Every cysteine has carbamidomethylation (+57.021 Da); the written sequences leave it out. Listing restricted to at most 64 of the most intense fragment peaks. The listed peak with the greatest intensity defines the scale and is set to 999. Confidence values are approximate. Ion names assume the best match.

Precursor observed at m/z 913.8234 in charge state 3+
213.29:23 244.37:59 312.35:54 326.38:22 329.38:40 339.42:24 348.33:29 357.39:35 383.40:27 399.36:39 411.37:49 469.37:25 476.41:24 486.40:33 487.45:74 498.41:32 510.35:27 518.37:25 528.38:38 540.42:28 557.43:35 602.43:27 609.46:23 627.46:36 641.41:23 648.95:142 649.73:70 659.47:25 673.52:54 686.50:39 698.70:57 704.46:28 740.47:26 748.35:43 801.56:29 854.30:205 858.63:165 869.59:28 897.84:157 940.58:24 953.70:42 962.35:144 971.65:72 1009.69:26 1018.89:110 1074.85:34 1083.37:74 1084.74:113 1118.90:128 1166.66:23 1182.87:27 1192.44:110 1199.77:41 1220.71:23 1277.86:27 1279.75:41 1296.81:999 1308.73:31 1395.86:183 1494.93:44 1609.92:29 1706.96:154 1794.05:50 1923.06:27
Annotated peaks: 487.45 [y4], 602.43 [y5], 673.52 [y6], 801.56 [y7], 858.63 [y8], 971.65 [y9], 1084.74 [y10], 1199.77 [y11], 1296.81 [y12], 648.95 [y12^2], 1395.86 [y13], 698.70 [y13^2], 1494.93 [y14], 1609.92 [y15], 1706.96 [y16], 854.30 [y16^2], 1794.05 [y17], 897.84 [y17^2], 1923.06 [y18], 962.35 [y18^2], 1018.89 [y19^2], 1083.37 [y20^2], 1118.90 [y21^2], 1192.44 [y22^2], 357.39 [b4], 704.46 [b7], 399.36 [y3-17], 469.37 [y4-18], 1279.75 [y12-17], 1009.69 [y19-18^2], 557.43 [b6-18], 686.50 [b7-18], 476.41 [a5]
Proposed sequence: SVGLFAEIESPDVVPDLIGKADAQLR (99%)
PTMs: none
Calculated mass: 2738.4491 Da
Matched intensity: 77%
Observed mass: 2738.448 Da
Stretches of unproven order: S1-L4, A23-R26

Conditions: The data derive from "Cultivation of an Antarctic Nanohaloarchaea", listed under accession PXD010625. Proteolysis: trypsin. Acquisition was done on Orbitrap Fusion Lumos. Low-resolution MS/MS; allow 0.5 m/z on fragment masses.